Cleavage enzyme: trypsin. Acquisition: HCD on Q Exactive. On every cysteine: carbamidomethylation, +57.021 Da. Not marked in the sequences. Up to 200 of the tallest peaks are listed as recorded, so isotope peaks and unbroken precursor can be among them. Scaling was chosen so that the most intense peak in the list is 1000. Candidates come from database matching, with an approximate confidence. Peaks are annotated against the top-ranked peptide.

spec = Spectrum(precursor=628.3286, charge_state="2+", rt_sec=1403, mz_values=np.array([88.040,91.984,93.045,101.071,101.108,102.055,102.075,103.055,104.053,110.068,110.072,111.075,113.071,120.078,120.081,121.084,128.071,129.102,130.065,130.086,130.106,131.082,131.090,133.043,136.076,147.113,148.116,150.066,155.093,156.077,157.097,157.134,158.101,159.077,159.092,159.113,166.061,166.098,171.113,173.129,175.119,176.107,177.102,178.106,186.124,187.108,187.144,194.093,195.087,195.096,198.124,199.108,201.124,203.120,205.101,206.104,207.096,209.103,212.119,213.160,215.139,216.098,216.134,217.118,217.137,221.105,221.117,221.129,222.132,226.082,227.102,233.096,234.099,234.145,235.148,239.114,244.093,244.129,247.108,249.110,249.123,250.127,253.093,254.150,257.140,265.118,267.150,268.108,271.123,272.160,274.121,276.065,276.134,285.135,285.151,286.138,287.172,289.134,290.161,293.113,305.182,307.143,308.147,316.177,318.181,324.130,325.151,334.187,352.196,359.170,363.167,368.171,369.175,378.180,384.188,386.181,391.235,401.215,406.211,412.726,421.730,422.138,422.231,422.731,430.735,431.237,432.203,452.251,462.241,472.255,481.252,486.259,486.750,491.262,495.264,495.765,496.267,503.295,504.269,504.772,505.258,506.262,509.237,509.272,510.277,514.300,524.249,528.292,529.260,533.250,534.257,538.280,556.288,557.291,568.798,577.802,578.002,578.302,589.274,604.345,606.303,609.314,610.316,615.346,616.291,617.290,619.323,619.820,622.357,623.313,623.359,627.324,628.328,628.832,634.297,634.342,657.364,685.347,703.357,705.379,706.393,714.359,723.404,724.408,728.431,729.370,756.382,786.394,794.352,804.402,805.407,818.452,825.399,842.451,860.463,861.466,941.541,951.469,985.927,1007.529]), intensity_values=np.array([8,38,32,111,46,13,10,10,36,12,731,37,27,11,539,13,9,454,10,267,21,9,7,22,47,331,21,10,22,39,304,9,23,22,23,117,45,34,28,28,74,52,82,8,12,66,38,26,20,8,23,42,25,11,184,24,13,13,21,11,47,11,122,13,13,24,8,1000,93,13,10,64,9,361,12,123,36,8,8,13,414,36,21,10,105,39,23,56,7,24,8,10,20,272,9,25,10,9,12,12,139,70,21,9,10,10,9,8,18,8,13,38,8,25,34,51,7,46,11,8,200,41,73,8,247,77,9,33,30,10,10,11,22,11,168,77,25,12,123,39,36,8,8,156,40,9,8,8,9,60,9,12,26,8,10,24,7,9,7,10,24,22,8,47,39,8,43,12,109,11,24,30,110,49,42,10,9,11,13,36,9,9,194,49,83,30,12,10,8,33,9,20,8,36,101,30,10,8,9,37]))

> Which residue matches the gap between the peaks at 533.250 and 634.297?
gap=101.047; residue=threonine (T); residue mass=101.048

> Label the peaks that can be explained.
a2 = 221.129, H immonium = 110.072, F immonium = 120.081, y1-H2O = 129.102, b2 = 249.123, y2 = 234.145, y1 = 147.113, int FH = 285.135, y1-NH3 = 130.086, y8++ = 430.735, y8-H2O++ = 421.730, y7 = 723.404, y9-H2O++ = 495.264, y5 = 509.272, y3 = 305.182, int HT = 239.114, y9++ = 504.269, y2-H2O = 216.134, precursor++ = 628.328, y6 = 622.357, int FH-CO = 257.140, y8 = 860.463, a2 isotope = 222.132, y9-H2O++ isotope = 495.765, y8++ isotope = 431.237, y8-H2O++ isotope = 422.231, b4 = 533.250, int FHT = 386.181, precursor++ isotope = 628.832, y7 isotope = 724.408, int TI = 215.139, K immonium = 101.108, precursor-H2O++ = 619.323, b5 = 634.297, y5 isotope = 510.277, y9++ isotope = 504.772, b5-H2O = 616.291, int FHT-H2O = 368.171, int TI-CO = 187.144, H immonium isotope = 111.075, y9 = 1007.529, y8-H2O = 842.451, a4 = 505.258, b2 isotope = 250.127, y4 = 452.251, b7 = 804.402, b6-H2O = 729.370, y8 isotope = 861.466, int IG = 171.113, y9-H2O++ 2nd isotope = 496.267, int FH isotope = 286.138, b3-H2O = 378.180, y10++ = 577.802, y6 isotope = 623.359, int HT-H2O = 221.105, int TIG = 272.160, a5 = 606.303, int AS = 159.077, y1-H2O isotope = 130.106, y1 isotope = 148.116, int GFA = 276.134, int HTI = 352.196, F immonium isotope = 121.084, y2-H2O isotope = 217.137, y2-NH3 = 217.118, int GFAS = 363.167, precursor-H2O++ isotope = 619.820, y2 isotope = 235.148, y5-H2O = 491.262, b7-H2O = 786.394, int TIG-H2O = 254.150, y3-H2O = 287.172, int IGF = 318.181, y10-H2O++ = 568.798, y6-H2O = 604.345, y10++ isotope = 578.302, b4 isotope = 534.257, b7 isotope = 805.407, int FFH = 432.203, int AS-CO = 131.082, b5-H2O isotope = 617.290, b8 = 951.469, int HTI-H2O = 334.187, y8-H2O++ 2nd isotope = 422.731, a4 isotope = 506.262, int FHT-H2O isotope = 369.175, y1-NH3 isotope = 131.090

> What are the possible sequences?
#1 TFFHTIGFASK | high, 99%